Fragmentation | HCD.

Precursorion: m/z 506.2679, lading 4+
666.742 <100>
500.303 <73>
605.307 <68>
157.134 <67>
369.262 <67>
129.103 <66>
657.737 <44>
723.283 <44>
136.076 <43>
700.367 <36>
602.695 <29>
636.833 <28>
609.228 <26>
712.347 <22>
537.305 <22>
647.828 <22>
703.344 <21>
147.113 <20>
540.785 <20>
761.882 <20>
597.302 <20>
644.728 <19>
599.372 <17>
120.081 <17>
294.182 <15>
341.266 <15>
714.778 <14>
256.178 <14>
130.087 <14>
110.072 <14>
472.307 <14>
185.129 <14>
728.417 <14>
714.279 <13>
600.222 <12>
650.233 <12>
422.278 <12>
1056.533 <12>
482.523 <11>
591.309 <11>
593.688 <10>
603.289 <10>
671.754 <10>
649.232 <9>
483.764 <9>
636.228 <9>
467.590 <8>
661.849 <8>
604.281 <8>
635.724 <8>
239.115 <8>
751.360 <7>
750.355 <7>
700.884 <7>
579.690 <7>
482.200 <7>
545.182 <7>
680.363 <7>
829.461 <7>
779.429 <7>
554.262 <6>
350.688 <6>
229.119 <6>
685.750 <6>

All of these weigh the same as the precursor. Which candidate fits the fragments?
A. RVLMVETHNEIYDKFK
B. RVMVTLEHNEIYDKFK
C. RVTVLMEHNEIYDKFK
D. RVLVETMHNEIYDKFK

A, which is RVLMVETHNEIYDKFK.

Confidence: 0.99
Assigned peaks: 147.113 y1, 294.182 y2, 422.278 y3, 537.305 y4, 700.367 y5, 350.688 y5++, 1056.533 y8, 597.302 y9++, 647.828 y10++, 712.347 y11++, 761.882 y12++, 256.178 b2, 369.262 b3, 500.303 b4, 599.372 b5, 728.417 b6, 829.461 b7, 483.764 b8++, 540.785 b9++, 605.307 b10++, 661.849 b11++, 129.103 y1-H2O, 130.087 y1-NH3, 703.344 y11-H2O++, 341.266 a3, 472.307 a4, 229.119 internal VE, 239.115 internal TH, 482.200 internal ETHN, 554.262 internal YDKF, 110.072 imm(H), 120.081 imm(F), 136.076 imm(Y)